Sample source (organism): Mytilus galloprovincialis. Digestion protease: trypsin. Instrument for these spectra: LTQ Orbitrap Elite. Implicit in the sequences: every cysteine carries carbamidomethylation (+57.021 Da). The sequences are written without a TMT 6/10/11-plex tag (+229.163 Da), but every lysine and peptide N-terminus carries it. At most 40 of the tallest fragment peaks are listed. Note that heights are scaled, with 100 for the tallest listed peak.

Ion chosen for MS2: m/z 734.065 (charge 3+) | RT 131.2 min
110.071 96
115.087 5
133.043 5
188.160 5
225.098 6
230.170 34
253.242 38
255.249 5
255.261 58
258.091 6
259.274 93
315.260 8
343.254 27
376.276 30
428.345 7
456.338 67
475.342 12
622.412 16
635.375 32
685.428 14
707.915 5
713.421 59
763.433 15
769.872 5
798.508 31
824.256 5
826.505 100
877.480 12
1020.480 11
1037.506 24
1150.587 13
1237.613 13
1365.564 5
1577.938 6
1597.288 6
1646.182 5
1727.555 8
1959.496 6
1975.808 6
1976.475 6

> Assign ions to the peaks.
376.276,y1 +K
475.342,y2 +V
635.375,y3 +C
763.433,y4 +Q
877.480,y5 +N
1037.506,y6 +C
1150.587,y7 +L
1237.613,y8 +S
343.254,b1 +L
456.338,b2 +L
713.421,b4 +PC
826.505,b5 +L
1020.480,y6-NH3
315.260,a1
428.345,a2
685.428,a4
798.508,a5
225.098,HS internal
258.091,PC internal
110.071,immonium H
133.043,immonium C(cam)
230.170,whole tag

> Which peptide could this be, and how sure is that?
LLPCLHSLCNQCVK [0.99]

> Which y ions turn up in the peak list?
y1, y2, y3, y4, y5, y6, y7 and y8.

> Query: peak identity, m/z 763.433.
The ion y4 accounts for m/z 763.433: the last 4 residues (QCVK), charge 1+.

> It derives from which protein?
Uncharacterized protein (MGAL_10B011397, A0A8B6EQD2), residues 75 to 88.

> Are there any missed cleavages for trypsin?
No missed sites.